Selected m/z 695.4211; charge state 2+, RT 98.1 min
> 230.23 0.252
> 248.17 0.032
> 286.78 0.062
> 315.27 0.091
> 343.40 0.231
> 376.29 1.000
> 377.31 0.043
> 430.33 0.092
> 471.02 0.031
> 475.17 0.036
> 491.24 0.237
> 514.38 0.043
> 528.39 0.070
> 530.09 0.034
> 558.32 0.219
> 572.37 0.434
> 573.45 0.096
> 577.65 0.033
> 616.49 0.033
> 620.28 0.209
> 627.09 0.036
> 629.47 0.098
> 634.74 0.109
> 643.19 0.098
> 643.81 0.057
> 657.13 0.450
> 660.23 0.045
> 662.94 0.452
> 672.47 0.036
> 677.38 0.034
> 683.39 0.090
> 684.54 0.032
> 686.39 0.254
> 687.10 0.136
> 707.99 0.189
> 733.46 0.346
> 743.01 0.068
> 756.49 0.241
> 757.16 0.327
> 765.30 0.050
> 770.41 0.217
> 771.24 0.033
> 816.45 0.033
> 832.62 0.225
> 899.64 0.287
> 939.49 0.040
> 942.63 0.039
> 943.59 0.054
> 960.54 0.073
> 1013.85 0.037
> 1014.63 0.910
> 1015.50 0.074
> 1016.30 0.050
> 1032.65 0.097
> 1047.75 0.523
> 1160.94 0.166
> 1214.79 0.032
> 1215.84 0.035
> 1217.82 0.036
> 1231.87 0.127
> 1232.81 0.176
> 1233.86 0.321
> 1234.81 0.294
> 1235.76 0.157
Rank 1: [TMT6plex]-LSQVLEDK[TMT6plex]
Est. probability: 99%
Modified residues: a TMT 6/10/11-plex tag on the N-terminus and a TMT 6/10/11-plex tag on K8
Precursor error: -0.3 ppm
From protein: RBR-type E3 ubiquitin transferase (PAPYR_625, A0ABQ8V0M3)
Protein positions: 490-497
Species: Paratrimastix pyriformis
Measured neutral mass: 1388.828 Da
Residues the ladder does not order: none
Matched peaks:
> 230.23 0.252 (none)
> 248.17 0.032 (none)
> 286.78 0.062 (none)
> 315.27 0.091 (a1)
> 343.40 0.231 (b1)
> 376.29 1.000 (y1)
> 377.31 0.043 (y1 isotope)
> 430.33 0.092 (b2)
> 471.02 0.031 (none)
> 475.17 0.036 (none)
> 491.24 0.237 (y2)
> 514.38 0.043 (none)
> 528.39 0.070 (none)
> 530.09 0.034 (none)
> 558.32 0.219 (b3)
> 572.37 0.434 (none)
> 573.45 0.096 (none)
> 577.65 0.033 (none)
> 616.49 0.033 (none)
> 620.28 0.209 (y3)
> 627.09 0.036 (none)
> 629.47 0.098 (a4)
> 634.74 0.109 (none)
> 643.19 0.098 (none)
> 643.81 0.057 (none)
> 657.13 0.450 (none)
> 660.23 0.045 (none)
> 662.94 0.452 (none)
> 672.47 0.036 (none)
> 677.38 0.034 (none)
> 683.39 0.090 (none)
> 684.54 0.032 (none)
> 686.39 0.254 (p-H2O(2+))
> 687.10 0.136 (none)
> 707.99 0.189 (none)
> 733.46 0.346 (y4)
> 743.01 0.068 (none)
> 756.49 0.241 (none)
> 757.16 0.327 (none)
> 765.30 0.050 (none)
> 770.41 0.217 (b5)
> 771.24 0.033 (b5 isotope)
> 816.45 0.033 (none)
> 832.62 0.225 (y5)
> 899.64 0.287 (b6)
> 939.49 0.040 (none)
> 942.63 0.039 (y6-H2O)
> 943.59 0.054 (y6-NH3)
> 960.54 0.073 (y6)
> 1013.85 0.037 (none)
> 1014.63 0.910 (b7)
> 1015.50 0.074 (b7 isotope)
> 1016.30 0.050 (none)
> 1032.65 0.097 (none)
> 1047.75 0.523 (y7)
> 1160.94 0.166 (none)
> 1214.79 0.032 (none)
> 1215.84 0.035 (none)
> 1217.82 0.036 (none)
> 1231.87 0.127 (none)
> 1232.81 0.176 (none)
> 1233.86 0.321 (none)
> 1234.81 0.294 (none)
> 1235.76 0.157 (none)

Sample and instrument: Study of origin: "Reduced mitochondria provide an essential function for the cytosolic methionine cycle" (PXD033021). The sample was taken from Paratrimastix pyriformis. Recorded for this sample: material: cells; tmt channels: differential centrifugation subcellular fractions (LOPIT). The protein sample was treated with trypsin for digestion. Spectra were recorded on Orbitrap Fusion using CID fragmentation. Low-resolution MS/MS; allow 0.5 m/z on fragment masses.